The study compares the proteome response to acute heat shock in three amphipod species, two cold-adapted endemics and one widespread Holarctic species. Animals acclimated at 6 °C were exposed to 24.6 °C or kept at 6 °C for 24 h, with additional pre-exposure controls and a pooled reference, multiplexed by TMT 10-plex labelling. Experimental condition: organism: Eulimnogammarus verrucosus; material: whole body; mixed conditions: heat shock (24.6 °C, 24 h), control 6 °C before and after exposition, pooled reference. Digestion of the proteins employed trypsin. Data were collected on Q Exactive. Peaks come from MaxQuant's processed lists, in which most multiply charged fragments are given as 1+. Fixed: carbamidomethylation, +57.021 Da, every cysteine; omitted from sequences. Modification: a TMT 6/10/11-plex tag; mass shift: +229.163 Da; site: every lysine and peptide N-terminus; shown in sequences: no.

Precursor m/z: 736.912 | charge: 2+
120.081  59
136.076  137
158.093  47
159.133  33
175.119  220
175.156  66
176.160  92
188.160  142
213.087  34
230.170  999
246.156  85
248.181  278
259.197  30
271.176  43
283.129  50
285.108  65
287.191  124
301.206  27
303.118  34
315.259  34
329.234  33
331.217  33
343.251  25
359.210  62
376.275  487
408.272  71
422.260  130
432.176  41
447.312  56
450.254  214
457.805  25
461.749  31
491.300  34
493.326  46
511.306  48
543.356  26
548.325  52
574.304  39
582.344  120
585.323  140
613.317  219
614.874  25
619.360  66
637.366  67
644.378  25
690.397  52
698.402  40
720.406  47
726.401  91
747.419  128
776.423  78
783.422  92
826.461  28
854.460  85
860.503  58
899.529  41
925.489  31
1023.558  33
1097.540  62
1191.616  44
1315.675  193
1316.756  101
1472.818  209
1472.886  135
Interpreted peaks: 376.275 -> y1; 491.300 -> y2; 548.325 -> y3; 619.360 -> y4; 690.397 -> y5; 747.419 -> y6; 860.503 -> y7; 1023.558 -> y8; 287.191 -> b1; 450.254 -> b2; 613.317 -> b3; 726.401 -> b4; 783.422 -> b5; 854.460 -> b6; 925.489 -> b7; 1097.540 -> b9; 259.197 -> a1; 422.260 -> a2; 585.323 -> a3; 698.402 -> a4; 826.461 -> a6; 1472.818 -> parent; 136.076 -> imm(Y); 230.170 -> whole tag
Suggested sequence: GYYLGAAGDK
ID confidence: 99%
Modified residues: only the fixed ones
Chemical formula: C62[13C]8H107N13[15N]2O19
Monoisotopic mass: 1471.8077 Da
Explained intensity: 57%
Observed mass: 1471.809 Da
Order taken from the database: none